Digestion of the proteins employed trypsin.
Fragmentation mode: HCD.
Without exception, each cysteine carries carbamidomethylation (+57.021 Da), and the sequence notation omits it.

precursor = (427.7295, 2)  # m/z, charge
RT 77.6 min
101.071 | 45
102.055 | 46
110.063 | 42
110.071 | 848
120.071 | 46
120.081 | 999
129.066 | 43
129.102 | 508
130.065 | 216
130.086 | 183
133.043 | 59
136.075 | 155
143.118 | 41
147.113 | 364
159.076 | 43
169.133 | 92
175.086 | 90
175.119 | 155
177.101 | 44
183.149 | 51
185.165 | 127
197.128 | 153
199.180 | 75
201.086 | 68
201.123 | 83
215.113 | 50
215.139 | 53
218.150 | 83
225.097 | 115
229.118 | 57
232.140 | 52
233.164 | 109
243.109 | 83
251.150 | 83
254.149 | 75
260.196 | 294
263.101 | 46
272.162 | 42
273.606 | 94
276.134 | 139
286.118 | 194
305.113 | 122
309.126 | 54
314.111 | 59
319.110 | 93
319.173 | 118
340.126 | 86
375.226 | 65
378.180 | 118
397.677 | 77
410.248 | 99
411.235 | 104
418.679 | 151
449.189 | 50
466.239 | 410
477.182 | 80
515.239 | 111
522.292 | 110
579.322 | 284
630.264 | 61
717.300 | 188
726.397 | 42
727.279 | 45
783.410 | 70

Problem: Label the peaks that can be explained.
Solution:
* 175.119 = y(1) +R
* 232.140 = y(2) +G
* 319.173 = y(3) +S
* 466.239 = y(4) +F
* 579.322 = y(5) +L
* 726.397 = y(6) +F
* 783.410 = y(7) +G
* 129.066 = b(2) +AG
* 276.134 = b(3) +F
* 215.113 = y(2)-17
* 101.071 = a(2)
* 120.081 = Imm-F

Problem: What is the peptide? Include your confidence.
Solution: AGFLFSGR - 0.99